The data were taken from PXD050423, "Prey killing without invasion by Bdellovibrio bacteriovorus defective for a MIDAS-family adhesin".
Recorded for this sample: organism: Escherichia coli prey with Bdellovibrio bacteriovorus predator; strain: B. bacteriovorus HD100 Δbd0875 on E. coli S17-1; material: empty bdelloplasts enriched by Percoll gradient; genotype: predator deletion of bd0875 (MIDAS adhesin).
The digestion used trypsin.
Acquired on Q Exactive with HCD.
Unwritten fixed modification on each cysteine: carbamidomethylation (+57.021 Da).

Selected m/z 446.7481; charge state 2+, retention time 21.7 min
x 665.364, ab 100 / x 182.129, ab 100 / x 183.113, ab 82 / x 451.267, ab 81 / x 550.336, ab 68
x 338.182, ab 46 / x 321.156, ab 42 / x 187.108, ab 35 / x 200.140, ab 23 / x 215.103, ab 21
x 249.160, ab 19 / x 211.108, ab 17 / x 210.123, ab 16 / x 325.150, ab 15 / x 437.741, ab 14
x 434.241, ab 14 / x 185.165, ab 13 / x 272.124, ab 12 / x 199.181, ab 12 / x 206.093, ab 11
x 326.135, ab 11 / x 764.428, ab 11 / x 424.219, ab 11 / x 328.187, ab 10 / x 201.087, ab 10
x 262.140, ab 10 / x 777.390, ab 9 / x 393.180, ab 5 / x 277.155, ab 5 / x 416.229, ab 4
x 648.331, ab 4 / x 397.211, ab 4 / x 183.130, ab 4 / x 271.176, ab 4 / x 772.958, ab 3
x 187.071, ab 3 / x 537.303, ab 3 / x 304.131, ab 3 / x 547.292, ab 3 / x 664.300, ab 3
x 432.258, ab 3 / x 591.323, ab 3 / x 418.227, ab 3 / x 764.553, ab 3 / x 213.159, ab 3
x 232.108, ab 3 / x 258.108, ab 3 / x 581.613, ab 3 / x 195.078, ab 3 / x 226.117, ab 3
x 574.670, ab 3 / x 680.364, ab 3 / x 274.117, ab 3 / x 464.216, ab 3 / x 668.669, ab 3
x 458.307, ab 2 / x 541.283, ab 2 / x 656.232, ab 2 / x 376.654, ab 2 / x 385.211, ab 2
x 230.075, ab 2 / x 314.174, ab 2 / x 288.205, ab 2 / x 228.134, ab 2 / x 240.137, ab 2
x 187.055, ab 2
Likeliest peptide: QVDVLYR (firm, 99%)
Mods: none | Calculated mass: 891.4814 Da | Matched intensity: 63% | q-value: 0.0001 | Neutral mass: 891.482 Da
Labelled peaks:
665.364 → y5
451.267 → y3
550.336 → y4
338.182 → y2
321.156 → y2-17
187.108 → internal VD-28
200.140 → a2
215.103 → internal VD
249.160 → internal LY-28
211.108 → b2-17
210.123 → b2-18
325.150 → b3-18
437.741 → parent-18^2
434.241 → y3-17
185.165 → internal VL-28
326.135 → b3-17
764.428 → y6
424.219 → b4-18
328.187 → internal DVL
277.155 → internal LY
648.331 → y5-17
537.303 → b5-18
213.159 → internal VL
228.134 → b2